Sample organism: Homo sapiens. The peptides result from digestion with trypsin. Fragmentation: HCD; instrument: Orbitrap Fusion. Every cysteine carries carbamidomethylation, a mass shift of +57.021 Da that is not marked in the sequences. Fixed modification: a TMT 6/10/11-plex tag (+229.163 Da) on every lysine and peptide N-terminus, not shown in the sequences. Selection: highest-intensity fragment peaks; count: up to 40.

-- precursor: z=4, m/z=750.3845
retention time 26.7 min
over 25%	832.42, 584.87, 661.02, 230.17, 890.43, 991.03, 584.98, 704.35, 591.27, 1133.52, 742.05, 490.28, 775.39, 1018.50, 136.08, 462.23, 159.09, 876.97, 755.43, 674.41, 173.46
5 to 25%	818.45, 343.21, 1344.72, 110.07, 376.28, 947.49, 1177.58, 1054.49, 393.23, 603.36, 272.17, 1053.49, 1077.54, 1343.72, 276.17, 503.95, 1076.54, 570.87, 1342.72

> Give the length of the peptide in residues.
22 residues long.

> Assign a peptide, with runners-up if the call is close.
YPALHKPEN(deam)QDIDWGALEGETR - high, 95%

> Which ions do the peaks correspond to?
110.07 [Imm-H] | 136.08 [Imm-Y] | 159.09 [Imm-W] | 230.17 [whole tag] | 276.17 [y2] | 393.23 [b1] | 462.23 [y4] | 503.95 [b9+++] | 584.87 [b6++] | 584.98 [b11+++] | 591.27 [y5] | 661.02 [b13+++] | 674.41 [b4] | 704.35 [y6] | 742.05 [b15+++] | 755.43 [b9++] | 775.39 [y7] | 832.42 [y8] | 876.97 [b11++] | 991.03 [b13++] | 1018.50 [y9] | 1133.52 [y10]

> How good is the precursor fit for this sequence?
Referenced to the computed m/z of 750.3882, the error is -5.0 ppm.

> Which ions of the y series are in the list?
y2, y4, y5, y6, y7, y8, y9 and y10.

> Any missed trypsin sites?
Zero missed sites.